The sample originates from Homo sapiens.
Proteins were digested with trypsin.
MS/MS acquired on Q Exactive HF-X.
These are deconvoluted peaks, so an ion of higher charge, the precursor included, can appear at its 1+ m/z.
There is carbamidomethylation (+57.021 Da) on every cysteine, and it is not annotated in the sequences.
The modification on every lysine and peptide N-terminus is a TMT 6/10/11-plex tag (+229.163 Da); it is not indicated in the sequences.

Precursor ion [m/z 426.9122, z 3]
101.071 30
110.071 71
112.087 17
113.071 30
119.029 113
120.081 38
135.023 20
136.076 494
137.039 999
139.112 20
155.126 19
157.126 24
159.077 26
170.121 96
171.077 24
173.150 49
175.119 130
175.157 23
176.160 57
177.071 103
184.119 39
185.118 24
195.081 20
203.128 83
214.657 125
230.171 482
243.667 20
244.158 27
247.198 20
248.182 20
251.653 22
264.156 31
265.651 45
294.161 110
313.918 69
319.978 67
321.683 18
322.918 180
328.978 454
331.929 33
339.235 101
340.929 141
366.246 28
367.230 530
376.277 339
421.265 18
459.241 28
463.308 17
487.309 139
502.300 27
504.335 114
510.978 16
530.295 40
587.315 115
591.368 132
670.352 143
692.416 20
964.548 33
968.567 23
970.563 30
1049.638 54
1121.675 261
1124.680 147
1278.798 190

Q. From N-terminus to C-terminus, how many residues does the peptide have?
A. It has 7 residues.

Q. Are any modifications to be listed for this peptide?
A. The answer is no.

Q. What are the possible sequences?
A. HYGTSQK
ID confidence: 0.99

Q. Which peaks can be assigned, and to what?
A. 376.277 is y1, 504.335 is y2, 591.368 is y3, 692.416 is y4, 367.230 is b1, 184.119 is b1^2+, 530.295 is b2, 265.651 is b2^2+, 587.315 is b3, 294.161 is b3^2+, 487.309 is y2-17, 244.158 is y2-17^2+, 670.352 is b4-18, 339.235 is a1, 502.300 is a2, 101.071 is imm Q, 110.071 is imm H, 136.076 is imm Y, 230.171 is tag ion

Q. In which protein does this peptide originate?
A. S-adenosylmethionine synthase isoform type-2 (MAT2A, P31153), residues 334 to 340.

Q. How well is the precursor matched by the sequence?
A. That is an error of +1.1 ppm, since the calculated m/z is 426.9117.

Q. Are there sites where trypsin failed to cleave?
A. None were missed.

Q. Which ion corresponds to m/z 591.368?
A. That's y3 at m/z 591.368, in other words the last 3 residues (SQK), charge 1+.